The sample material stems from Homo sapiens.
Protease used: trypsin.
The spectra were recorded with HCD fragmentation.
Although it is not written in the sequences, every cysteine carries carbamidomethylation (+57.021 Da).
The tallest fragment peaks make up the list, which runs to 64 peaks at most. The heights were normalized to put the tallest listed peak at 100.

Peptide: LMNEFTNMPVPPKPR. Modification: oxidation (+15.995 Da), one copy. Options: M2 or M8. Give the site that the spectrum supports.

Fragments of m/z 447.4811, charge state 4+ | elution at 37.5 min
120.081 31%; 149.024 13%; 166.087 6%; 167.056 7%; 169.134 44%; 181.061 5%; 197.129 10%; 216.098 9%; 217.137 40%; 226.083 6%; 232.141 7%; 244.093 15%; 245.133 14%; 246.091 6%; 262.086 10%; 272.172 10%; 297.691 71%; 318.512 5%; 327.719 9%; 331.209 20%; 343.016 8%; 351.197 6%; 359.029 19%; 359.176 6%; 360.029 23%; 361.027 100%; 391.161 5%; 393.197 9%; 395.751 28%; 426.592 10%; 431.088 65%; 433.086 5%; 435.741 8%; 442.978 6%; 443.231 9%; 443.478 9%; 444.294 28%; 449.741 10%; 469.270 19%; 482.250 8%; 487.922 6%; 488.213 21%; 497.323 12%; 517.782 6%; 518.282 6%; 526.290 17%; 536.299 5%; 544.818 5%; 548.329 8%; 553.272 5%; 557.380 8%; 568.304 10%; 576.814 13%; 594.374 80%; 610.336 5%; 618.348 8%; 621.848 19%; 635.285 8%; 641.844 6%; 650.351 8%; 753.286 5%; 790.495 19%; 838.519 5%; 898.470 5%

Agreement with b2 at 245.133, y8++ at 469.270 and y9++ at 526.290 is found for M8 but not for M2. With the modification at M8, the peptide reads LMNEFTNM(ox)PVPPKPR.

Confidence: 99%
Interpreted peaks: [(272.172, "y2"), (497.323, "y4"), (594.374, "y5"), (297.691, "y5++"), (790.495, "y7"), (395.751, "y7++"), (469.270, "y8++"), (526.290, "y9++"), (351.197, "y9+++"), (576.814, "y10++"), (650.351, "y11++"), (245.133, "b2"), (359.176, "b3"), (635.285, "b5"), (517.782, "y9-NH3++"), (544.818, "y10-CH4SO++"), (568.304, "y10-NH3++"), (618.348, "y11-CH4SO++"), (217.137, "a2"), (442.978, "parent-H2O++++"), (169.134, "internal PV-CO"), (197.129, "internal PV"), (216.098, "internal TN"), (226.083, "internal NE-H2O"), (244.093, "internal NE"), (246.091, "internal MN"), (262.086, "internal NM(ox)"), (391.161, "internal NEF"), (120.081, "imm F"), (443.231, "parent-H2O++++ iso1"), (443.478, "parent-H2O++++ iso2"), (518.282, "y9-NH3++ iso1")]